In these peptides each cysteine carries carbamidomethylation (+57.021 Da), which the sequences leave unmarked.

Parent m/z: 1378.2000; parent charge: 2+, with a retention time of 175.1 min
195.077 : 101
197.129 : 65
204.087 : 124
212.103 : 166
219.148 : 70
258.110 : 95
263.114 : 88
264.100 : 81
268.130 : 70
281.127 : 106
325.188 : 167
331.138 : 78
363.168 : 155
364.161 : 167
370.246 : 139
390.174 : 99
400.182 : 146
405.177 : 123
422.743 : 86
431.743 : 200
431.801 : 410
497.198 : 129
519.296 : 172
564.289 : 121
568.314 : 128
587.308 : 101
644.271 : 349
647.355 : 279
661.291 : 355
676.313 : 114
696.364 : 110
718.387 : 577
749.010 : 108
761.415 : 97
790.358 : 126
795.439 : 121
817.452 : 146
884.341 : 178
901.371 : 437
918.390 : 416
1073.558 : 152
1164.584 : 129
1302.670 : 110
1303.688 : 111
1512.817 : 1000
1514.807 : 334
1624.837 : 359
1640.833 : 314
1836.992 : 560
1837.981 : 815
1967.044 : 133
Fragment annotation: y4 519.30 | y5 +Q 647.36 | y6 +A 718.39 | y7 +V 817.45 | y9 +QQ 1073.56 | y11 +TQ 1302.67 | y13 +PL 1512.82 | y16 +PVQ 1836.99 | b2 +NP 212.10 | b4 +ST 400.18 | b6 +NF 661.29 | b8 +QE 918.39 | y3-H2O 370.25 | b2-NH3 195.08 | b3-H2O 281.13 | b5-NH3 497.20 | b6-NH3 644.27 | b8-NH3 901.37 | PV internal 197.13 | QE internal 258.11 | PVQ internal 325.19 | TNF internal 363.17 | NFQ internal 390.17 | FQE internal 405.18 | PLTQQQ internal 696.36 | y16 13C 1837.98
Peptide call: NPSTNFQEPVQPLTQQQVAQMQLK with an M+1 precursor, probability 80% or NPSTNFQEPVQ(+0.98)PLTQQQVAQMQLK, probability 10%
Protein's organism: Homo sapiens
Precursor neutral mass: 2754.385 Da (M+1 peak)

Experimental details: Source organism: Homo sapiens. Experimental condition: material: eutopic endometrial stromal cells; method: SILAC spike-in standard, Q Exactive LC-MS/MS. Proteolysis: trypsin. Precursor fragmentation: HCD.